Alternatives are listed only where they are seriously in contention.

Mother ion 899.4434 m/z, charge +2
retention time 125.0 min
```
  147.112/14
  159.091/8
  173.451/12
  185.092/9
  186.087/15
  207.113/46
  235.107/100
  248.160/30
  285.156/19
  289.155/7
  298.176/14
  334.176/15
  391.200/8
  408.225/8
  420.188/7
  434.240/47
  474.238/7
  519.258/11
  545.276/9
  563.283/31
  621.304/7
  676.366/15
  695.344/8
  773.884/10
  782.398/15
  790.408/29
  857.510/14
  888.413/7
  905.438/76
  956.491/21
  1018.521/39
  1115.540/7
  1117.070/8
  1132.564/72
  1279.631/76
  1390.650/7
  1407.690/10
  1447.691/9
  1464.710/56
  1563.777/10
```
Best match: YAVGQFNIN(deam)NLEWTK
Match confidence: high
Competing matches: YAVGQFNINN(deam)LEWTK (very low)
The doubt is over which residue is modified.
Modifications: deamidation on N9 | Precursor error: -0.6 ppm | Precursor neutral mass: 1796.872 Da | Residues the ladder does not order: Y1-A2
Marked peaks, assuming the first:
y(1): 147.112
imm. W: 159.091
int(GQ): 186.087
a(2): 207.113
b(2): 235.107
y(2): 248.160
int(VGQ): 285.156
b(3): 334.176
b(4): 391.200
y(3): 434.240
b(5): 519.258
y(4)-H2O: 545.276
y(4): 563.283
y(5): 676.366
y(11)-H2O^2: 695.344
y(13)-NH3^2: 773.884
y(13)^2: 782.398
y(6): 790.408
y(7)-NH3: 888.413
y(7): 905.438
y(8): 1018.521
y(9)-NH3: 1115.540
y(9): 1132.564
y(10): 1279.631
y(11): 1407.690
y(12)-NH3: 1447.691
y(12): 1464.710
y(13): 1563.777

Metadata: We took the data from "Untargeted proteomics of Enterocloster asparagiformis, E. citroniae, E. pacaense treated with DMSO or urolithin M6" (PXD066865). The sample: material: cell lysate; treatment: vehicle (DMSO); time: 4 h. Protease used: trypsin. Instrument used: Orbitrap Fusion.